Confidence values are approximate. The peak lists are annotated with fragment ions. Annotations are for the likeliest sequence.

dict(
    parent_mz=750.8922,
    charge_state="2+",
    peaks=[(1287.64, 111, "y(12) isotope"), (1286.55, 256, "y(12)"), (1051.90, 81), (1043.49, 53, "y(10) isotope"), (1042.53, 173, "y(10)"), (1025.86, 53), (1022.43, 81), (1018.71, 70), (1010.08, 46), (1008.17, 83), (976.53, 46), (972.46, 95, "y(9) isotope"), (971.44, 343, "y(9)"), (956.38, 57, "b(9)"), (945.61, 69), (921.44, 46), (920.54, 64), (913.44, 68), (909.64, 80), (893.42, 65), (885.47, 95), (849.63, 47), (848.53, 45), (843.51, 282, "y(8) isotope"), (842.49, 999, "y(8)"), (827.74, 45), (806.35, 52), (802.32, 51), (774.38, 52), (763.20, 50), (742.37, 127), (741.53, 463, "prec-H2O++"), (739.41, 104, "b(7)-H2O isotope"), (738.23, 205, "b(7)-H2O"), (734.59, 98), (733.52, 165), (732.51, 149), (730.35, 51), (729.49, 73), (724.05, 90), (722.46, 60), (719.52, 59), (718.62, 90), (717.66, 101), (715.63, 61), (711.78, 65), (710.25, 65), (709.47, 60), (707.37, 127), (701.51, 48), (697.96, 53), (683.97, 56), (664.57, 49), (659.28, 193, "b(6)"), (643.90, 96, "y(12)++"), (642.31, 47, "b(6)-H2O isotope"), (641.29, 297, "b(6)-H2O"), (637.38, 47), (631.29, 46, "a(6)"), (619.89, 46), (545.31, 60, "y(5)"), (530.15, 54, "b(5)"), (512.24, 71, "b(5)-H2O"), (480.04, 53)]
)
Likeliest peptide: TIDEAEPSLLEGVK
P(correct): 90%
Theoretical neutral mass: 1499.7719 Da
Intensity explained: 57%
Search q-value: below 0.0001
Precursor neutral mass: 1499.770 Da
Residues whose order the peaks leave open: T1-I2, D3-E4, P7-L9, L10-K14

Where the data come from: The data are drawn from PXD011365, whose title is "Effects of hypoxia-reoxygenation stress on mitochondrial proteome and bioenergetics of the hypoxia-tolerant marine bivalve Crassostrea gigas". Biological source: Magallana gigas. Sample conditions: material: gill mitochondria; extract: phosphoprotein-enriched mitochondrial proteins. The digest was prepared with trypsin. Expect fragment mass errors of up to 0.5 m/z.